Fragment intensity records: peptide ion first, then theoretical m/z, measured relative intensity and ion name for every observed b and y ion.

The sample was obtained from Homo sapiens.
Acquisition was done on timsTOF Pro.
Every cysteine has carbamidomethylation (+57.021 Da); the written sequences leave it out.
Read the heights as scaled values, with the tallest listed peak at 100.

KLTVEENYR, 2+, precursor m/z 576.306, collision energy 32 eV
1) 581.268 (62) [y_4+]
2) 710.310 (54) [y_5+]
3) 809.379 (73) [y_6+]
4) 910.427 (54) [y_7+]
5) 1023.511 (100) [y_8+]

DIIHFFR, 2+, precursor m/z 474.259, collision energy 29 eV
1) 469.256 (69) [y_3+]
2) 479.261 (43) [b_4+]
3) 606.315 (98) [y_4+]
4) 626.330 (45) [b_5+]
5) 719.399 (100) [y_5+]

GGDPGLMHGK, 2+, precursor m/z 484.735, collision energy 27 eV
1) 341.193 (100) [y_3+]
2) 472.234 (55) [y_4+]
3) 497.235 (61) [b_6+]
4) 585.318 (47) [y_5+]
5) 642.339 (60) [y_6+]
6) 739.392 (49) [y_7+]

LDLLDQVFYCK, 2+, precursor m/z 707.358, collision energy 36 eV
1) 307.143 (53) [y_2+]
2) 342.202 (42) [b_3+]
3) 470.207 (46) [y_3+]
4) 570.313 (59) [b_5+]
5) 617.275 (48) [y_4+]
6) 716.344 (17) [y_5+]
7) 797.440 (38) [b_7+]
8) 844.402 (51) [y_6+]
9) 959.429 (100) [y_7+]
10) 1072.513 (33) [y_8+]
11) 1185.597 (31) [y_9+]

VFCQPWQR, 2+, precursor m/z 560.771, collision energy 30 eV
1) 407.175 (42) [b_3+]
2) 489.257 (60) [y_3+]
3) 586.310 (75) [y_4+]
4) 714.368 (100) [y_5+]
5) 874.399 (48) [y_6+]
6) 1021.467 (30) [y_7+]

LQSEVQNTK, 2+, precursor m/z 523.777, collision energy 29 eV
1) 362.203 (44) [y_3+]
2) 490.262 (79) [y_4+]
3) 589.330 (56) [y_5+]
4) 685.352 (38) [b_6+]
5) 718.373 (77) [y_6+]
6) 805.405 (89) [y_7+]
7) 933.464 (100) [y_8+]

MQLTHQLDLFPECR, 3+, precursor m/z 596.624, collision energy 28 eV
1) 260.106 (30) [b_2+]
2) 281.126 (64) [y_4++]
3) 464.192 (25) [y_3+]
4) 484.237 (40) [b_8++]
5) 561.245 (100) [y_4+]
6) 589.287 (41) [y_9++]
7) 708.313 (43) [y_5+]
8) 708.340 (42) [y_11++]
9) 764.882 (41) [y_12++]
10) 821.397 (6) [y_6+]
11) 936.424 (45) [y_7+]
12) 967.467 (20) [b_8+]
13) 1049.508 (11) [y_8+]
14) 1080.551 (50) [b_9+]

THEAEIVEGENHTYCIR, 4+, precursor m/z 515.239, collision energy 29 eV
1) 239.114 (100) [b_2+]
2) 288.203 (61) [y_2+]
3) 368.156 (65) [b_3+]
4) 439.194 (34) [b_4+]
5) 448.234 (50) [y_3+]
6) 482.227 (84) [y_7++]
7) 546.748 (38) [y_8++]
8) 568.236 (57) [b_5+]
9) 575.259 (72) [y_9++]
10) 611.297 (56) [y_4+]
11) 639.780 (62) [y_10++]
12) 681.320 (26) [b_6+]
13) 689.314 (70) [y_11++]
14) 712.345 (36) [y_5+]
15) 780.389 (45) [b_7+]
16) 849.404 (57) [y_6+]
17) 963.447 (25) [y_7+]

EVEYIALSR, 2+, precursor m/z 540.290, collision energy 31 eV
1) 229.118 (73) [b_2+]
2) 262.151 (37) [y_2+]
3) 375.235 (42) [y_3+]
4) 446.272 (100) [y_4+]
5) 559.356 (44) [y_5+]
6) 634.308 (33) [b_5+]
7) 722.420 (52) [y_6+]
8) 851.462 (89) [y_7+]

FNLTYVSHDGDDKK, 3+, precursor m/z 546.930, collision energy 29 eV
1) 262.119 (46) [b_2+]
2) 275.208 (19) [y_2+]
3) 375.203 (17) [b_3+]
4) 562.283 (29) [y_5+]
5) 582.270 (39) [y_10++]
6) 632.794 (100) [y_11++]
7) 677.310 (10) [y_6+]
8) 689.336 (50) [y_12++]
9) 746.357 (62) [y_13++]
10) 746.839 (91) [b_13++]
11) 814.369 (31) [y_7+]
12) 901.401 (31) [y_8+]
13) 1000.469 (28) [y_9+]
14) 1163.533 (29) [y_10+]

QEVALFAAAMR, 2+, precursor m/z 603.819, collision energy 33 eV
1) 258.108 (66) [b_2+]
2) 357.177 (28) [b_3+]
3) 377.197 (58) [y_3+]
4) 448.234 (67) [y_4+]
5) 519.271 (40) [y_5+]
6) 541.298 (100) [b_5+]
7) 666.339 (65) [y_6+]
8) 759.404 (70) [b_7+]
9) 779.423 (38) [y_7+]
10) 850.460 (82) [y_8+]
11) 949.529 (82) [y_9+]
12) 1078.571 (39) [y_10+]

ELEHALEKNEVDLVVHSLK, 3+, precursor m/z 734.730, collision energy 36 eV
1) 347.229 (88) [y_3+]
2) 484.288 (63) [y_4+]
3) 509.235 (67) [b_4+]
4) 580.273 (92) [b_5+]
5) 583.356 (57) [y_5+]
6) 682.425 (82) [y_6+]
7) 693.357 (55) [b_6+]
8) 704.341 (100) [b_12++]
9) 760.883 (53) [b_13++]
10) 795.509 (85) [y_7+]
11) 811.959 (83) [y_14++]
12) 822.399 (58) [b_7+]
13) 847.478 (66) [y_15++]
14) 910.536 (50) [y_8+]
15) 928.481 (58) [b_16++]
16) 1138.647 (42) [y_10+]
17) 1193.580 (19) [b_10+]
18) 1252.690 (33) [y_11+]
19) 1380.785 (42) [y_12+]

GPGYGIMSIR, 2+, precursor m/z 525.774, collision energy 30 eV
1) 375.235 (100) [y_3+]
2) 506.276 (51) [y_4+]
3) 545.272 (74) [b_6+]
4) 619.360 (66) [y_5+]
5) 676.312 (75) [b_7+]
6) 676.381 (34) [y_6+]
7) 839.444 (83) [y_7+]
8) 896.466 (77) [y_8+]

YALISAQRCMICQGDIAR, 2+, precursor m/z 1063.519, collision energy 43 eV
1) 819.378 (35) [y_7+]
2) 932.462 (15) [y_8+]
3) 1063.502 (100) [y_9+]
4) 1063.535 (30) [b_9+]
5) 1307.660 (23) [b_11+]